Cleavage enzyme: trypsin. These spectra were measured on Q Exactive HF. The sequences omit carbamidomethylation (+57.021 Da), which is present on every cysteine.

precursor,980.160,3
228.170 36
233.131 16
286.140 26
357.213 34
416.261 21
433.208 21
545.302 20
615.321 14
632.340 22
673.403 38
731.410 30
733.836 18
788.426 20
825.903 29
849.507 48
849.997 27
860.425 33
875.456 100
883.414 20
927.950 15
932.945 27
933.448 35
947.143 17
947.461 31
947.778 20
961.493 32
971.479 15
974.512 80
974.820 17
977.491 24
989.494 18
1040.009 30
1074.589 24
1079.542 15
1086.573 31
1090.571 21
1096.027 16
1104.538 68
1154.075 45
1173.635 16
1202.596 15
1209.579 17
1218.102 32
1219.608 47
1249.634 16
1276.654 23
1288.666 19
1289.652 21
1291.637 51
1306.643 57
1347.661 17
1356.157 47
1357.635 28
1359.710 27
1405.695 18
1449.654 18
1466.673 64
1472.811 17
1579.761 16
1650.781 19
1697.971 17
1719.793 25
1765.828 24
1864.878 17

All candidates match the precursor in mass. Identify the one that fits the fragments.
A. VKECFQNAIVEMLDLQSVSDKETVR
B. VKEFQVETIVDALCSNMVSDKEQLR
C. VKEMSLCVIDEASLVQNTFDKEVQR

(B)
Matching the b and y ions to the spectrum gives 6 for A, 35 for B and 5 for C.

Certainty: 99%
Peak annotations: 228.170 (b2); 286.140 (internal VDA); 357.213 (b3); 416.261 (y3); 545.302 (y4); 615.321 (b5-NH3); 632.340 (b5); 673.403 (y5); 731.410 (b6); 733.836 (y12++); 788.426 (y6); 825.903 (y14++); 860.425 (b15++); 875.456 (y7); 883.414 (y15++); 932.945 (y16++); 933.448 (y16++ iso1); 947.143 (y24+++); 961.493 (b8); 974.512 (y8); 989.494 (y17++); 1040.009 (y18++); 1074.589 (b9); 1096.027 (y19-NH3++); 1104.538 (y19++); 1154.075 (y20++); 1173.635 (b10); 1202.596 (y10-NH3); 1209.579 (y21-NH3++); 1218.102 (y21++); 1219.608 (y10); 1288.666 (b11); 1291.637 (y22++); 1306.643 (y11); 1347.661 (y23-NH3++); 1356.157 (y23++); 1359.710 (b12); 1449.654 (y12-NH3); 1466.673 (y12); 1472.811 (b13); 1579.761 (y13); 1650.781 (y14); 1765.828 (y15); 1864.878 (y16)